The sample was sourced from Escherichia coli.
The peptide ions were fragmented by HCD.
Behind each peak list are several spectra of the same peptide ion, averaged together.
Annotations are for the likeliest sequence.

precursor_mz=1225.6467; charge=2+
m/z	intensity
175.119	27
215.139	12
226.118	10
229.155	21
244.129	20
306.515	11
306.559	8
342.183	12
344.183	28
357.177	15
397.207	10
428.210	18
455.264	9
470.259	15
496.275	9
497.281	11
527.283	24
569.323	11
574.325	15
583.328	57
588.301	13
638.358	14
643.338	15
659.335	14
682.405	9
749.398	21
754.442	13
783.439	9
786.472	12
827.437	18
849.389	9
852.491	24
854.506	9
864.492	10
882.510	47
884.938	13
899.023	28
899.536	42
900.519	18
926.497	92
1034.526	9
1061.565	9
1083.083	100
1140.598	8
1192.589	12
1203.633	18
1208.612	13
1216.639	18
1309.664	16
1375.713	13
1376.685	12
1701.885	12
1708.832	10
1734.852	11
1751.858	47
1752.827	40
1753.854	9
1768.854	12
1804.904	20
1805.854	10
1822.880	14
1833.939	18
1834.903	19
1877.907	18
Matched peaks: 175.119: y1+, 749.398: y7+, 1034.526: y10+, 1768.854: y17+, 884.938: y17++, 1083.083: y21++, 1140.598: y22++, 357.177: b4+, 470.259: b5+, 583.328: b6+, 682.405: b7+, 1701.885: b17+, 827.437: y16-H2O++, 1751.858: y17-NH3+, 1216.639: p-H2O++
Peptide matches:
- GLDAILVPGGFGYRGVEGMITTAR, 90%
PTMs: none
Elemental formula: C109H176N30O32S
Monoisotopic mass: 2449.2788 Da
From protein: CTP synthase (pyrG, P0A7E5)
Location: 343-366
Species: Escherichia coli
Order not shown by the fragments: G1-L2, P8-R14, G15-E17, G18-A23